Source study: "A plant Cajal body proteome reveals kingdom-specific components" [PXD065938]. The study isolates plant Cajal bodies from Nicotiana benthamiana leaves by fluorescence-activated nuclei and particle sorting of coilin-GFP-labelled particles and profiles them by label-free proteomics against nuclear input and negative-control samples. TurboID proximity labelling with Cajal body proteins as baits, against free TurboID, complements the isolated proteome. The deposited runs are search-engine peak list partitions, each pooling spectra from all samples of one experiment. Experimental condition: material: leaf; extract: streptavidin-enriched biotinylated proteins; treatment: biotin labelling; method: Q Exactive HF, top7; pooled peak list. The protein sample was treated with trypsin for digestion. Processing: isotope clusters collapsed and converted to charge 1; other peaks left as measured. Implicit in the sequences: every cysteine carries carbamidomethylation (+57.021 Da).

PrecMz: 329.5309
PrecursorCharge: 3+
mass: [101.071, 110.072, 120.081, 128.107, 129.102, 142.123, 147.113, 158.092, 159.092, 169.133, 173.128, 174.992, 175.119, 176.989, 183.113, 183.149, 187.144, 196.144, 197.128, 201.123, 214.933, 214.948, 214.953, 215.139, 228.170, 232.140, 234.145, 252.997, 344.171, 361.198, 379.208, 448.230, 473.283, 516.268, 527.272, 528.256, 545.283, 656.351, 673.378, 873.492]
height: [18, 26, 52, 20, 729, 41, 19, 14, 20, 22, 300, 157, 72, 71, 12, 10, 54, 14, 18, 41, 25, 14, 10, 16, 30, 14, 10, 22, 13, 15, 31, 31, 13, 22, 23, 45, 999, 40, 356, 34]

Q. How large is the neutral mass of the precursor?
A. 985.571 Da, the result of (m/z minus 1.00728) times 3.

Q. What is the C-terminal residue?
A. Arginine, written R.

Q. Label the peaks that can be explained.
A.
mz,ion
158.092,y1-NH3
159.092,imm W
173.128,internal TV-CO
175.119,y1
183.113,internal TV-H2O
187.144,a2
197.128,b2-H2O
201.123,internal TV
215.139,b2
228.170,internal VK
344.171,y2-NH3
361.198,y2
448.230,y3
527.272,y4-H2O
528.256,y4-NH3
545.283,y4
656.351,y5-NH3
673.378,y5
873.492,y7

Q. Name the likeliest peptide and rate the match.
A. ITVKPSWR
ID confidence: 99%